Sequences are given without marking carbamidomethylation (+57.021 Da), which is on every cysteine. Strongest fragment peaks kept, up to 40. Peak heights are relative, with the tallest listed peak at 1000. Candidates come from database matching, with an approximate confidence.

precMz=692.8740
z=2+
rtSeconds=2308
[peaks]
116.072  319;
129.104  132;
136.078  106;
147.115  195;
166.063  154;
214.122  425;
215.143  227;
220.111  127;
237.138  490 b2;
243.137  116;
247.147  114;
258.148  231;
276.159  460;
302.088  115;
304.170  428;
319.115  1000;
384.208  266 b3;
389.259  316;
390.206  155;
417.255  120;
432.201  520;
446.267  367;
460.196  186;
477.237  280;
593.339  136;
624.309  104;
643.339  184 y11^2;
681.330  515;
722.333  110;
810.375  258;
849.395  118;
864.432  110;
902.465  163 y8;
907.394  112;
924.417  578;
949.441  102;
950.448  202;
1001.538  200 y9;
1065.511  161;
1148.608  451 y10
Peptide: VHFVEAVETTPR
Estimated probability: 0.90
Calculated mass: 1383.7147 Da | Explained intensity: 17% | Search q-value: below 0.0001 | Neutral mass: 1383.733 Da | Order not shown by the fragments: E5-R12

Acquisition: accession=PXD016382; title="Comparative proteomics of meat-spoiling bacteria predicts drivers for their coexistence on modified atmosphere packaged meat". Conditions of this sample: material: bacterial cells; medium: meat simulation medium; time: exponential growth phase. The digestion used trypsin. How were the spectra acquired? On Q Exactive HF-X, using HCD.